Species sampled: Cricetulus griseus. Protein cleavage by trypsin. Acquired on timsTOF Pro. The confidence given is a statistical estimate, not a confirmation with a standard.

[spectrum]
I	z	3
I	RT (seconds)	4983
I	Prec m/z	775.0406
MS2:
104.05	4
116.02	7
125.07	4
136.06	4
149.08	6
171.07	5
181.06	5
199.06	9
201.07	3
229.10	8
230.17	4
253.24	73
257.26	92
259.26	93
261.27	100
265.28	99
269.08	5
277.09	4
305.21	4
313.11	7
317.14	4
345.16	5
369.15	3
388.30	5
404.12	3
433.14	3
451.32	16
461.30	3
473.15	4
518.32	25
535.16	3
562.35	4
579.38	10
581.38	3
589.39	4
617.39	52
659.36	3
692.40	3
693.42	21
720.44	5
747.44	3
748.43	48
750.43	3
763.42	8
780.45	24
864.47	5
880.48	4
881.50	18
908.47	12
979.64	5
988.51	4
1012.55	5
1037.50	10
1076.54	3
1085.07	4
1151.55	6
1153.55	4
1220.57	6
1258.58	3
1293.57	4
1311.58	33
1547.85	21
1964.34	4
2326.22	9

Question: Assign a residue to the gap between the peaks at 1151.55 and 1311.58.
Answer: They sit 160.03 apart, and that matches cysteine (C) with carbamidomethylation (residue mass 160.03).

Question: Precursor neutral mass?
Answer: Applying (m/z − 1.00728) × 3 yields 2322.100 Da.

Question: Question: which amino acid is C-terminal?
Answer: K (lysine).

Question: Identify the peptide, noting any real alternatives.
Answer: [+304.2071]-GGVVMC[+57.0215]ENC[+57.0215]MTSNQK[+304.2071] (confidence 99%)

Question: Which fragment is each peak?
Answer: 305.21 = intact tag; 404.12 = internal-C[+57.0215]EN; 451.32 = y1; 518.32 = b3; 535.16 = internal-MC[+57.0215]EN; 562.35 = y2-NH3; 579.38 = y2; 617.39 = b4; 693.42 = y3; 720.44 = a5; 748.43 = b5; 763.42 = y4-NH3; 780.45 = y4; 864.47 = y5-NH3; 881.50 = y5; 908.47 = b6; 1012.55 = y6; 1037.50 = b7; 1151.55 = b8; 1293.57 = b9-H2O; 1311.58 = b9

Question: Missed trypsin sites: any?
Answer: Count: 0.

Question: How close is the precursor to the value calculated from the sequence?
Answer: The expected m/z is 775.0435, making the error -3.7 ppm.

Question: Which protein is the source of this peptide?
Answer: MAU2 chromatid cohesion factor homolog (H671_1g1165, A0A061IQY6), residues 887 to 901; the same sequence is also encoded elsewhere (other genes: 2).

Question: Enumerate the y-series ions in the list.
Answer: y1, y2, y3, y4, y5 and y6.